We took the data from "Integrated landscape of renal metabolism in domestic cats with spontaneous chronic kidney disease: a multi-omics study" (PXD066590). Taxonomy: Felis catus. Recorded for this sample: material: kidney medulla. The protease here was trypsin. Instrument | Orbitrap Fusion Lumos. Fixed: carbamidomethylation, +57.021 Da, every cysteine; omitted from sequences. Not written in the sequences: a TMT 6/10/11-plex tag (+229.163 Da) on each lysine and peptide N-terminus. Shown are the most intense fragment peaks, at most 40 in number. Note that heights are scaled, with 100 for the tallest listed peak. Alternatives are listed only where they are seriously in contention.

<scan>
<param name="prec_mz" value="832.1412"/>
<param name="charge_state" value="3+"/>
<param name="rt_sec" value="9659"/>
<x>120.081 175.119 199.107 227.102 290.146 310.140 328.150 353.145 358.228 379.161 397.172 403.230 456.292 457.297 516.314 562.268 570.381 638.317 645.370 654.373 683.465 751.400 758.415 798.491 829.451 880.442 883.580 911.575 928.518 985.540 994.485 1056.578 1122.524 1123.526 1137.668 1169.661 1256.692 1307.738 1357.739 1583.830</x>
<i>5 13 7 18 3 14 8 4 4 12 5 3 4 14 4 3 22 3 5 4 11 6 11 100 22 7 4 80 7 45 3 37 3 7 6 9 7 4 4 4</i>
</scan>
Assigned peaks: 175.12 (y1 +R); 290.15 (y2 +D); 403.23 (y3 +L); 516.31 (y4 +L); 758.42 (y6 +NQ); 829.45 (y7 +A); 928.52 (y8 +V); 985.54 (y9 +G); 1056.58 (y10 +A); 1169.66 (y11 +L); 1256.69 (y12 +S); 1357.74 (y13 +T); 1583.83 (y15 +PE); 358.23 (b2 +GA); 457.30 (b3 +V); 570.38 (b4 +L); 683.47 (b5 +L); 798.49 (b6 +D); 911.58 (b7 +L); 1137.67 (b9 +PE); 1307.74 (b11-H2O); 883.58 (a7); 199.11 (internal-PE-CO); 227.10 (internal-PE); 310.14 (internal-PET-H2O); 328.15 (internal-PET)
Best candidate: GAVLLDLPETSLAGVANQLLDR (firm)
Modified residues: only the fixed ones
Molecular formula: C107[13C]4H189N28[15N]O35
Monoisotopic mass: 2493.4005 Da
Intensity explained: 87%
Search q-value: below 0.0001
Organism: Felis catus